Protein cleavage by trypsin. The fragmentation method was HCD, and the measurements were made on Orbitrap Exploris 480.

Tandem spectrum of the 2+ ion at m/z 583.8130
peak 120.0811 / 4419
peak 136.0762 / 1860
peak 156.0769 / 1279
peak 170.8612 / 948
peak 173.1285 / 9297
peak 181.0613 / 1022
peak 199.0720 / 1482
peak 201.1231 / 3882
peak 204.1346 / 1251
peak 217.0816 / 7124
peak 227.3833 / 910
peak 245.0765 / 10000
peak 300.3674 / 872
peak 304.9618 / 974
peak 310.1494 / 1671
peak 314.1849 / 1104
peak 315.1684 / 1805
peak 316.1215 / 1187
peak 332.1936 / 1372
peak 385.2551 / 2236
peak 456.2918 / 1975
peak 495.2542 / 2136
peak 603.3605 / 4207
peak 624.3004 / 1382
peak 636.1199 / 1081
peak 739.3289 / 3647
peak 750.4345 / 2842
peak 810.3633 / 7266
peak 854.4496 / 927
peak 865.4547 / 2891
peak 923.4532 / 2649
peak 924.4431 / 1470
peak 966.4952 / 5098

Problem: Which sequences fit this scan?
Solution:
  SLTDFFAPLR, confident

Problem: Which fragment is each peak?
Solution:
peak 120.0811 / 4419 imm F
peak 136.0762 / 1860 unassigned
peak 156.0769 / 1279 unassigned
peak 170.8612 / 948 unassigned
peak 173.1285 / 9297 a2
peak 181.0613 / 1022 unassigned
peak 199.0720 / 1482 unassigned
peak 201.1231 / 3882 b2
peak 204.1346 / 1251 unassigned
peak 217.0816 / 7124 unassigned
peak 227.3833 / 910 unassigned
peak 245.0765 / 10000 unassigned
peak 300.3674 / 872 unassigned
peak 304.9618 / 974 unassigned
peak 310.1494 / 1671 unassigned
peak 314.1849 / 1104 unassigned
peak 315.1684 / 1805 unassigned
peak 316.1215 / 1187 unassigned
peak 332.1936 / 1372 unassigned
peak 385.2551 / 2236 y3
peak 456.2918 / 1975 y4
peak 495.2542 / 2136 unassigned
peak 603.3605 / 4207 y5
peak 624.3004 / 1382 unassigned
peak 636.1199 / 1081 unassigned
peak 739.3289 / 3647 unassigned
peak 750.4345 / 2842 y6
peak 810.3633 / 7266 unassigned
peak 854.4496 / 927 unassigned
peak 865.4547 / 2891 y7
peak 923.4532 / 2649 unassigned
peak 924.4431 / 1470 unassigned
peak 966.4952 / 5098 y8

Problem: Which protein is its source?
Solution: AsmA family protein YicH (yicH, P31433, Escherichia coli), residues 237 to 246.

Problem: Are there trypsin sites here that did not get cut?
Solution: There are none.